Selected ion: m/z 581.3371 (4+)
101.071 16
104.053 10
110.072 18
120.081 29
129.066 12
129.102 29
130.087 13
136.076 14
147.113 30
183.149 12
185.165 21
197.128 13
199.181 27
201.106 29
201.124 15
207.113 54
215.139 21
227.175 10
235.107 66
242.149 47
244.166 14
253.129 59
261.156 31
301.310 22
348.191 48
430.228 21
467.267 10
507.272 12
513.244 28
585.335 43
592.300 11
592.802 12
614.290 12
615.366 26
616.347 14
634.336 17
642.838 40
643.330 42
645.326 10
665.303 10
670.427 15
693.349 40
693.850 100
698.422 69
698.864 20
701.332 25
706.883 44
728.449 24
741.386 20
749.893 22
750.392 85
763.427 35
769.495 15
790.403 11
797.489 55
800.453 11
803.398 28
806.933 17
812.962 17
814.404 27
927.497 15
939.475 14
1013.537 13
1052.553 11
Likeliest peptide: LRLDSIVIQQGRLVDQNLNK [0.90]
Modified residues: none
Elemental formula: C100H176N32O31
Monoisotopic mass: 2321.3179 Da
Precursor mass error: +0.6 ppm
Explained intensity: 26%
Bonds covered: 7 of 19
Protein: SWI/SNF-related matrix-associated actin-dependent regulator of chromatin subfamily A member 5 (Smarca5, Q91ZW3)
Protein positions: 624-643
Species: Mus musculus
Fragment assignments: imm Q = 101.071, y1-H2O = 129.102, y1-NH3 = 130.087, y1 = 147.113, y2 = 261.156, b5 = 585.335, y5 = 616.347, y11-NH3^2 = 634.336, a6 = 670.427, b6 = 698.422, y12^2 = 706.883, y13^2 = 763.427, a7 = 769.495, b7 = 797.489, y14^2 = 812.962

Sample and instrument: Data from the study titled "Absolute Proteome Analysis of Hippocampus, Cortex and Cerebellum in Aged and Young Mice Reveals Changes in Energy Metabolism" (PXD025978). Derived from Mus musculus. Sample details: strain: C57BL/10J; extract: SDS lysate, MED FASP LysC and trypsin digest. Protein cleavage by trypsin. The instrument in this experiment was Q Exactive HF; ions were fragmented by HCD.